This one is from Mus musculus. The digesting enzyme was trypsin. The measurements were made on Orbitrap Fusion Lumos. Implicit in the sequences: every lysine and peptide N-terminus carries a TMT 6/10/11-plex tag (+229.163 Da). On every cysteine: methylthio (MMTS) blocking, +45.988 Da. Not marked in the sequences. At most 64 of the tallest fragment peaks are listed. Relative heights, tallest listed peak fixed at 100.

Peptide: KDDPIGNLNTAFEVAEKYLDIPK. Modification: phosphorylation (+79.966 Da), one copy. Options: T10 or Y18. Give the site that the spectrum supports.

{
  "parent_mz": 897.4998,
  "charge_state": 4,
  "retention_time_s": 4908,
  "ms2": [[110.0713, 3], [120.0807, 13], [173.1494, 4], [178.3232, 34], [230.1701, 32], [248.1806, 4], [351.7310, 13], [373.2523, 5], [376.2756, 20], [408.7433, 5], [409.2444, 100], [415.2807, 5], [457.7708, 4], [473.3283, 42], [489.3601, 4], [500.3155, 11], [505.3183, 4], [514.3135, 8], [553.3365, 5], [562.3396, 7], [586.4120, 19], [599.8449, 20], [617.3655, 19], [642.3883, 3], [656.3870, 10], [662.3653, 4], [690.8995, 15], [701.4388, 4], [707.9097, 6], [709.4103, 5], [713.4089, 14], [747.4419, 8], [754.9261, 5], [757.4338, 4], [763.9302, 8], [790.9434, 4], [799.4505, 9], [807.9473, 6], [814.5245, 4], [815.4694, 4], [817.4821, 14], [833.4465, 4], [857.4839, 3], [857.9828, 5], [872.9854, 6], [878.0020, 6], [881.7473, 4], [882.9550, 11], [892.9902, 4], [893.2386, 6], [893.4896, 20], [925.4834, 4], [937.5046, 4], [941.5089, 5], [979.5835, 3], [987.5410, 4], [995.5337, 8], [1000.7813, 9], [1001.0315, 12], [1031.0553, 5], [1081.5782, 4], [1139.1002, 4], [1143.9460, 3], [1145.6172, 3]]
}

The site is Y18, that is, KDDPIGNLNTAFEVAEKY[Phospho]LDIPK. It is Y18, and not T10, that fits b10++ at 763.9302, b11++ at 799.4505 and y12++ at 995.5337.

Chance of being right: 99%
Annotated peaks:
mz,ion
376.2756,y1
473.3283,y2
586.4120,y3
701.4388,y4
814.5245,y5
707.9097,y7++
807.9473,y9++
857.4839,y10++
995.5337,y12++
1031.0553,y13++
1081.5782,y14++
351.7310,b2++
817.4821,b3
409.2444,b3++
457.7708,b4++
514.3135,b5++
599.8449,b7++
656.3870,b8++
713.4089,b9++
763.9302,b10++
799.4505,b11++
872.9854,b12++
937.5046,b13++
754.9261,b10-H2O++
790.9434,b11-NH3++
892.9902,parent-H2O++++
893.2386,parent-NH3++++
120.0807,F immonium
230.1701,tag ion
857.9828,y10++ iso1
893.4896,parent-NH3++++ iso1